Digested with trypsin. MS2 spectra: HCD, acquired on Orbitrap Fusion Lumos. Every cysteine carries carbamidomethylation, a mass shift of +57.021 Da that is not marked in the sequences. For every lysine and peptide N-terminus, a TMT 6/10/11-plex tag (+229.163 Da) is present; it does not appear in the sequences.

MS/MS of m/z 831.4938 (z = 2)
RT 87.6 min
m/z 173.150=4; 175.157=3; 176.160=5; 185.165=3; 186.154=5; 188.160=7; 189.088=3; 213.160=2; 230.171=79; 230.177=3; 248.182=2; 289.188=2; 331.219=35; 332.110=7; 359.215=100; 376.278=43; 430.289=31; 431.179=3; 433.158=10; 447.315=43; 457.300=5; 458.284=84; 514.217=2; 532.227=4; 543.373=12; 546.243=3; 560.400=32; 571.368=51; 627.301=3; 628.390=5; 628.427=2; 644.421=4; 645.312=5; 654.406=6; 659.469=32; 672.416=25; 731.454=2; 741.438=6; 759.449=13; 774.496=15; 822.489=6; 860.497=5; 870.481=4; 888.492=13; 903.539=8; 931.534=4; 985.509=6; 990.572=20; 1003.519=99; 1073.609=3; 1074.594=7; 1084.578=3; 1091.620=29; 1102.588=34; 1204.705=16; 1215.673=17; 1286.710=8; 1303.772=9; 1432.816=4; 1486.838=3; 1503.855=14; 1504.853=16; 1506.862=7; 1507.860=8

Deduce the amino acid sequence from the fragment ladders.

Precursor: m/z 831.4938; charge: 2+; neutral mass: 1660.973 Da.

Starting from water plus a proton (19.018), the y series reads from the C-terminus:
y1 376.278: +357.260 = K(+229.16)
y2 447.315: +71.037 = A
y3 560.400: +113.085 = L/I
y4 659.469: +99.069 = V
y5 774.496: +115.027 = D
y6 903.539: +129.043 = E
y7 990.572: +87.033 = S
y8 1091.620: +101.048 = T
y9 1204.705: +113.085 = L/I
y10 1303.772: +99.067 = V
From the last y ion up to MH+: 358.21 = E with the terminal +229.16

b ions read from the N-terminal end; the starting point is a proton (1.007):
b1 359.215: +358.208 = E with the terminal +229.16
b2 458.284: +99.069 = V
b3 571.368: +113.084 = L/I
b4 672.416: +101.048 = T
b5 759.449: +87.033 = S
b6 888.492: +129.043 = E
b7 1003.519: +115.027 = D
b8 1102.588: +99.069 = V
b9 1215.673: +113.085 = L/I
b10 1286.710: +71.037 = A
Gap from the last b ion to MH+ - H2O: 357.26 = K(+229.16)

Match = EVITSEDVLAK, mass (calc.) = 1660.965 Da. The mass differences alone cannot distinguish L from I.

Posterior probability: 99%
Explained peaks: internal VI-CO (185.17), internal TS (189.09), internal VI (213.16), intact tag (230.17), a1 (331.22), internal SED (332.11), b1 (359.22), y1 (376.28), a2 (430.29), internal SEDV (431.18), internal TSED (433.16), y2 (447.32), b2 (458.28), a3 (543.37), y3 (560.40), b3 (571.37), a4 (644.42), b4-H2O (654.41), y4 (659.47), b4 (672.42), a5 (731.45), b5-H2O (741.44), b5 (759.45), y5 (774.50), precursor-H2O²⁺ (822.49), a6 (860.50), b6-H2O (870.48), b6 (888.49), y6 (903.54), b7-H2O (985.51), y7 (990.57), b7 (1003.52), y8-H2O (1073.61), y8-NH3 (1074.59), b8-H2O (1084.58), y8 (1091.62), b8 (1102.59), y9 (1204.71), b9 (1215.67), b10 (1286.71), y10 (1303.77)